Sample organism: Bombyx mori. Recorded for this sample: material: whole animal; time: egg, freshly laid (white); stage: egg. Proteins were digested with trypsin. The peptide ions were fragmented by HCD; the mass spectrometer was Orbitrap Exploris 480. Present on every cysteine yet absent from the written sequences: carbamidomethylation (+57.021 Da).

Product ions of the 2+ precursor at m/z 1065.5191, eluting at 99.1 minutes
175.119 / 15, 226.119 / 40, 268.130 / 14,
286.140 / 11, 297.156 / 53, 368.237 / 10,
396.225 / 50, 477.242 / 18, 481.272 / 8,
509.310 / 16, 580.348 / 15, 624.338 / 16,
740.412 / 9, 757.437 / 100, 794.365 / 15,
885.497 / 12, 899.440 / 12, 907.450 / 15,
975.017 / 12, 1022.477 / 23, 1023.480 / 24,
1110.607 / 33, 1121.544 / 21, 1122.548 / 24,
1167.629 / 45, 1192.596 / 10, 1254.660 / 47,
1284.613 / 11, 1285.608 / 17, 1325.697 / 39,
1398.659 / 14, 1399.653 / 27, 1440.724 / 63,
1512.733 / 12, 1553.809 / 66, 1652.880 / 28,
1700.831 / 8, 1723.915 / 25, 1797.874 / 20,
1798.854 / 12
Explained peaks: 175.119 (y1 +R) | 477.242 (y4 +SNT) | 794.365 (y7 +TTD) | 907.450 (y8 +L) | 1022.477 (y9 +D) | 1121.544 (y10 +V) | 1284.613 (y11 +Y) | 1398.659 (y12 +N) | 1023.480 (y9 M+1) | 1122.548 (y10 M+1)
Leading candidate: YGIPSTLNYVDLTTDSNTR (probable, 90%)
PTMs: none | Formula: C92H144N24O34 | Explained intensity: 18% | Backbone bonds with an ion: 8 of 18 | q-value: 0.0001 | Precursor neutral mass: 2129.024 Da | Order taken from the database: Y1-L7, T13-D15, S16-T18